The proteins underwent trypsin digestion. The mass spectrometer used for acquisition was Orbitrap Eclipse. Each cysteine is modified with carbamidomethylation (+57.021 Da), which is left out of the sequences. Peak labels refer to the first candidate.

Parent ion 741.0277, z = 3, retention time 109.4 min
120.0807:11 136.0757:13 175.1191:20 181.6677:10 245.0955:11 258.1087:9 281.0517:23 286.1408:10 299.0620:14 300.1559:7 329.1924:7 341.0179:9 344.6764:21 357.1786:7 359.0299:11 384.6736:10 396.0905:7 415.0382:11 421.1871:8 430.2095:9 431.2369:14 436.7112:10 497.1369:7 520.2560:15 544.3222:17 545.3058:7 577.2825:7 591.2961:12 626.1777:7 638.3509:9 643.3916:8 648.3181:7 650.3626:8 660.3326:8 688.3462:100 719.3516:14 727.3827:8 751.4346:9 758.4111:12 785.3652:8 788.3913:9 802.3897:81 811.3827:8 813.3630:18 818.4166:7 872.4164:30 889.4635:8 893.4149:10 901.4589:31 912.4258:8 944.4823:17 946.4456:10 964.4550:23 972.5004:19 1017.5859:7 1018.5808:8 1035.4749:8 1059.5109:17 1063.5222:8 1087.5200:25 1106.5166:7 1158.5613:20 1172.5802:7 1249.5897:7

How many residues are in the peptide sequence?
The peptide is 22 residues long.

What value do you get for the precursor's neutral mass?
Multiplying (m/z − 1.00728) by 3 gives a neutral mass of 2220.061 Da.

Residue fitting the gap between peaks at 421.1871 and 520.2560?
Observed difference: 99.0689. Matching residue: valine (V). Residue mass: 99.0684.

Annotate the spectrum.
- imm. F, 120.0807
- y(1), 175.1191
- internal ADA, 258.1087
- internal VAD, 286.1408
- y(6)++, 344.6764
- internal AVAD, 357.1786
- y(3), 421.1871
- internal PFGQ, 430.2095
- y(4), 520.2560
- internal PFGQF, 577.2825
- y(5), 591.2961
- internal PFGQFA, 648.3181
- y(6), 688.3462
- y(7)-NH3, 785.3652
- y(7), 802.3897
- b(9), 893.4149
- y(8), 901.4589
- b(10)-H2O, 946.4456
- b(10), 964.4550
- y(9), 972.5004
- b(11), 1063.5222
- y(10), 1087.5200
- y(11), 1158.5613
- b(13), 1249.5897

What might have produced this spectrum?
ASSPFGQFAAVADAVNPAVMDR
Estimated confidence: 99%

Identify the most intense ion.
The ion at m/z 688.3462 is y(6), corresponding to the last 6 residues (PAVMDR), charge 1+.

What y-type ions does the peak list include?
y1, y3, y4, y5, y6, y7, y8, y9, y10 and y11.

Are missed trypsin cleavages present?
None.